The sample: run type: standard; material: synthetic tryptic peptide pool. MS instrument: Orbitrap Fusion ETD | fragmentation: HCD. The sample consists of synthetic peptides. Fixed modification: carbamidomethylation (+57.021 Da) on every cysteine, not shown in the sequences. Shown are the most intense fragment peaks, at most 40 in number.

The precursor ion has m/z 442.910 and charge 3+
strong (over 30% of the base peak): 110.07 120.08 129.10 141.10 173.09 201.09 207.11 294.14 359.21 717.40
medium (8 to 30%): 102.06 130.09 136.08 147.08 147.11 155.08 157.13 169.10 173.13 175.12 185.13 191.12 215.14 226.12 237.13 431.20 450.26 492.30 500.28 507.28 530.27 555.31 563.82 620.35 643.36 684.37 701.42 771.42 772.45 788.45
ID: AELNKQIVHFQ
Estimated probability: 0.99
Competing matches: none found
Molecular formula: C60H95N17O17 | Intensity explained: 46%
Fragment matches: 147.08 [y1+] | 294.14 [y2+] | 431.20 [y3+] | 530.27 [y4+] | 643.36 [y5+] | 771.42 [y6+] | 450.26 [y7++] | 507.28 [y8++] | 563.82 [y9++] | 201.09 [b2+] | 684.37 [b6+] | 555.31 [y9-NH3++] | 173.09 [a2+] | 237.13 [int VH] | 102.06 [imm E] | 110.07 [imm H] | 120.08 [imm F]